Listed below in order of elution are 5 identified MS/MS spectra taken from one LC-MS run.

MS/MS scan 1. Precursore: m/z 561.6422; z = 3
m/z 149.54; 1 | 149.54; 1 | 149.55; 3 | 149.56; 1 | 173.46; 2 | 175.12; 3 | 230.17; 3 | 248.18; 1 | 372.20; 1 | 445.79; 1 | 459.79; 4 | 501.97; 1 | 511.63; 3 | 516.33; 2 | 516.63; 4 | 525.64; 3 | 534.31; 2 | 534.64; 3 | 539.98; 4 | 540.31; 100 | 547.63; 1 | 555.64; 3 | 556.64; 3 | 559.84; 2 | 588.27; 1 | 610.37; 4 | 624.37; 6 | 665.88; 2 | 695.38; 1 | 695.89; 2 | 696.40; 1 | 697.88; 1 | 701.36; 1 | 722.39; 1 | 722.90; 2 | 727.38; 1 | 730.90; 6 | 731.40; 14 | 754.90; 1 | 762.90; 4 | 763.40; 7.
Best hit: [TMT6plex]-TK[TMT6plex]TEISEM[Oxidation]NR (prob. 0.90)
PTMs: a TMT 6/10/11-plex tag on the N-terminus, a TMT 6/10/11-plex tag on K2 and oxidation on M8
Share of listed intensity explained: 61%
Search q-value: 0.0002
Species: Homo sapiens
Stretches of unproven order: T1-E4
Interpreted peaks:
175.12 → y(1)
459.79 → b(4)²⁺
516.33 → b(5)²⁺
559.84 → b(6)²⁺
624.37 → b(7)²⁺
697.88 → b(8)²⁺
754.90 → b(9)²⁺
372.20 → y(3)-CH4SO
588.27 → y(5)-CH4SO
701.36 → y(6)-CH4SO
540.31 → p-CH4SO³⁺
555.64 → p-H2O³⁺
230.17 → intact tag

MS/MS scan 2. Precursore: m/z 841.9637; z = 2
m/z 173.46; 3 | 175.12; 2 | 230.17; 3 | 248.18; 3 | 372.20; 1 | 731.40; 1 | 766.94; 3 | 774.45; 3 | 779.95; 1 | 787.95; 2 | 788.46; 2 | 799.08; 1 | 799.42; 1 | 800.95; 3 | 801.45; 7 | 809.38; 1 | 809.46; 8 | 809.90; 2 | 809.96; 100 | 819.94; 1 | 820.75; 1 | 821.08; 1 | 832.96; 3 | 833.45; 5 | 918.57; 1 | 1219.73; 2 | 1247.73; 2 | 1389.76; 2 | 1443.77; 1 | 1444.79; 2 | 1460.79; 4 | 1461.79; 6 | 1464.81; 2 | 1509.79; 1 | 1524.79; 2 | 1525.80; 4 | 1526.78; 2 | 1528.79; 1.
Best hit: [TMT6plex]-TK[TMT6plex]TEISEM[Oxidation]NR (prob. 0.90)
PTMs: a TMT 6/10/11-plex tag on the N-terminus, a TMT 6/10/11-plex tag on K2 and oxidation on M8
Share of listed intensity explained: 61%
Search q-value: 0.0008
Species: Homo sapiens
Stretches of unproven order: T1-E4, I5-E7, M8-N9
Interpreted peaks:
175.12 → y(1)
918.57 → b(4)
1247.73 → b(7)
372.20 → y(3)-CH4SO
1219.73 → a(7)
809.96 → p-CH4SO²⁺
832.96 → p-H2O²⁺
833.45 → p-NH3²⁺
230.17 → intact tag

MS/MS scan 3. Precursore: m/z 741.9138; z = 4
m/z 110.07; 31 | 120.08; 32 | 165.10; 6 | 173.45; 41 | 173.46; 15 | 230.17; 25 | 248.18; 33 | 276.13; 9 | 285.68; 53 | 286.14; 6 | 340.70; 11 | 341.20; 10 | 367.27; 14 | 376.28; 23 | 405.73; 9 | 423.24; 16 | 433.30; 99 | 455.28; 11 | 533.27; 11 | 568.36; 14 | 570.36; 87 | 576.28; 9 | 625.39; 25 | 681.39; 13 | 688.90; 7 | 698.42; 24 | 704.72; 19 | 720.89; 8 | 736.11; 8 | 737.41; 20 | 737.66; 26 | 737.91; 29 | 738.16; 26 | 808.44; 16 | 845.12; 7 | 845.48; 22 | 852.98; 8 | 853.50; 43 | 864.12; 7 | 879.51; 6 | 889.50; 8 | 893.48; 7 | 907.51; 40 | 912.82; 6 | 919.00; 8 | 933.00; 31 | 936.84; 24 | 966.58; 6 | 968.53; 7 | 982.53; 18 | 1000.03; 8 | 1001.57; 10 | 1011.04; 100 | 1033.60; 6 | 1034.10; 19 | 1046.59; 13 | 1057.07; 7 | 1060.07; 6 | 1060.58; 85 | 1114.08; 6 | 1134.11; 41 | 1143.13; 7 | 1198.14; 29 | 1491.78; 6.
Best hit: [Acetyl]-AK[TMT6plex]AAAIGIDLGTTYSC[Carbamidomethyl]VGVFQHGK[TMT6plex] (prob. 0.90)
PTMs: acetylation on the N-terminus, a TMT 6/10/11-plex tag on K2, carbamidomethylation on C16 and a TMT 6/10/11-plex tag on K24
Share of listed intensity explained: 63%
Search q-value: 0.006
Species: Homo sapiens
Stretches of unproven order: A1-S15
Interpreted peaks:
376.28 → y(1)
433.30 → y(2)
570.36 → y(3)
285.68 → y(3)²⁺
698.42 → y(4)
845.48 → y(5)
423.24 → y(5)²⁺
1001.57 → y(7)
852.98 → b(15)²⁺
933.00 → b(16)²⁺
982.53 → b(17)²⁺
1011.04 → b(18)²⁺
1060.58 → b(19)²⁺
1134.11 → b(20)²⁺
1198.14 → b(21)²⁺
681.39 → y(4)-NH3
341.20 → y(4)-NH3²⁺
737.41 → p-H2O⁴⁺
737.66 → p-NH3⁴⁺
276.13 → internal-FQ
286.14 → internal-GID
110.07 → imm. H
120.08 → imm. F
230.17 → intact tag
737.91 → p-NH3⁴⁺ isotope
738.16 → p-NH3⁴⁺ 2nd isotope

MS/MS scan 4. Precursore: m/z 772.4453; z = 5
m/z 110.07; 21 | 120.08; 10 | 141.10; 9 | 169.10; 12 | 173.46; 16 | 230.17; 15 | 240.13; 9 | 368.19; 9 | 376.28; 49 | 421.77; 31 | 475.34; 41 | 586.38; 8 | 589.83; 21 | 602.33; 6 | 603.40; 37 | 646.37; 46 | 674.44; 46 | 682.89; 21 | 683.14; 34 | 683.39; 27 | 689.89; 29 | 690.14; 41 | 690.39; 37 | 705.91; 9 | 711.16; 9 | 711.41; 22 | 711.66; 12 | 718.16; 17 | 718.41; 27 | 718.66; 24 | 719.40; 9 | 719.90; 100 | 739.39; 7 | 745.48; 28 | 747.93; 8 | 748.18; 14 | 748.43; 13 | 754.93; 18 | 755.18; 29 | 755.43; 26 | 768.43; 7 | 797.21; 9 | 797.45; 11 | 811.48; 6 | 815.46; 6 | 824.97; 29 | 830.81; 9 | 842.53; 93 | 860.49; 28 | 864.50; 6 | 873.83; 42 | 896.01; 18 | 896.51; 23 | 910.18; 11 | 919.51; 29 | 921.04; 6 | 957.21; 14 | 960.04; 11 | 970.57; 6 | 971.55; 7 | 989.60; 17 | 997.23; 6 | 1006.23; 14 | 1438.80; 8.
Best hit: [TMT6plex]-DFAEK[TMT6plex]ELFPIAAQVDK[TMT6plex]EHLFPAAQVK[TMT6plex] (prob. 0.99)
PTMs: a TMT 6/10/11-plex tag on the N-terminus, a TMT 6/10/11-plex tag on K5, a TMT 6/10/11-plex tag on K16 and a TMT 6/10/11-plex tag on K26
Share of listed intensity explained: 63%
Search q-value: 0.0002
Species: Homo sapiens
Stretches of unproven order: D1-E6, D15-K16
Interpreted peaks:
376.28 → y(1)
475.34 → y(2)
603.40 → y(3)
674.44 → y(4)
745.48 → y(5)
842.53 → y(6)
421.77 → y(6)²⁺
989.60 → y(7)
921.04 → y(12)²⁺
970.57 → y(13)²⁺
589.83 → b(6)²⁺
646.37 → b(7)²⁺
1438.80 → b(8)
719.90 → b(8)²⁺
768.43 → b(9)²⁺
824.97 → b(10)²⁺
860.49 → b(11)²⁺
896.01 → b(12)²⁺
960.04 → b(13)²⁺
830.81 → b(16)³⁺
873.83 → b(17)³⁺
919.51 → b(18)³⁺
957.21 → b(19)³⁺
1006.23 → b(20)³⁺
586.38 → y(3)-NH3
141.10 → internal-PA-CO
169.10 → internal-PA
240.13 → internal-PAA
368.19 → internal-PAAQ
602.33 → internal-DK[TMT6plex]E
739.39 → internal-DK[TMT6plex]EH
110.07 → imm. H
120.08 → imm. F
230.17 → intact tag
896.51 → b(12)²⁺ isotope

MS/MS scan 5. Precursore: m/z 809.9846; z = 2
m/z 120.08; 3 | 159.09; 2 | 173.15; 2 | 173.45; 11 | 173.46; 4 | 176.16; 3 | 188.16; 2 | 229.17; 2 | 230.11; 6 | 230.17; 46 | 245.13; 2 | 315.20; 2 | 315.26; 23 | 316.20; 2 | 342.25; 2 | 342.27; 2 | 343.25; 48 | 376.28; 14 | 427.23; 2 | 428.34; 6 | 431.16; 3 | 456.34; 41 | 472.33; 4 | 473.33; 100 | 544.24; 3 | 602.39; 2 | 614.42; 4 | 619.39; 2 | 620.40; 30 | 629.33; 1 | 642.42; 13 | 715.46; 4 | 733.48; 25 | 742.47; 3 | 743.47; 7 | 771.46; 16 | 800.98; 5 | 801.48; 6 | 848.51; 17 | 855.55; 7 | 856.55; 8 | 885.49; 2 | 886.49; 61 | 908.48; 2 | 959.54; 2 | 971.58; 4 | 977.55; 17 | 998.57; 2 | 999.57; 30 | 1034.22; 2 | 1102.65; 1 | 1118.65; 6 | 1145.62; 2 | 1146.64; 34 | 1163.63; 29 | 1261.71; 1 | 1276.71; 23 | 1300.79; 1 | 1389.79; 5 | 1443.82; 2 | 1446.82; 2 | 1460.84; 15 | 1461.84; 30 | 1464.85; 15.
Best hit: [TMT6plex]-IIWEDIFPK[TMT6plex] (prob. 0.99)
PTMs: a TMT 6/10/11-plex tag on the N-terminus and a TMT 6/10/11-plex tag on K9
Share of listed intensity explained: 81%
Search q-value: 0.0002
Species: Homo sapiens
Stretches of unproven order: none
Interpreted peaks:
376.28 → y(1)
473.33 → y(2)
620.40 → y(3)
733.48 → y(4)
848.51 → y(5)
977.55 → y(6)
1163.63 → y(7)
1276.71 → y(8)
343.25 → b(1)
456.34 → b(2)
642.42 → b(3)
771.46 → b(4)
886.49 → b(5)
999.57 → b(6)
1146.64 → b(7)
602.39 → y(3)-H2O
959.54 → y(6)-H2O
1145.62 → y(7)-H2O
315.26 → a(1)
428.34 → a(2)
614.42 → a(3)
743.47 → a(4)
971.58 → a(6)
1118.65 → a(7)
800.98 → p-H2O²⁺
245.13 → internal-FP
431.16 → internal-WED
544.24 → internal-IWED
120.08 → imm. F
159.09 → imm. W
230.17 → intact tag
801.48 → p-H2O²⁺ isotope

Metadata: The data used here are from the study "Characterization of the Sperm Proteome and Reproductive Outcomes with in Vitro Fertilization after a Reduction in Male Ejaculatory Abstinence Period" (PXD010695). The biological source of the sample is Homo sapiens. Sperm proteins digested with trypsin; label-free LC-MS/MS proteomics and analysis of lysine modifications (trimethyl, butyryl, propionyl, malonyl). Conditions of this sample: material: sperm from semen; clinical group: normal. enzyme=trypsin. Data were collected with HCD fragmentation on Orbitrap Fusion.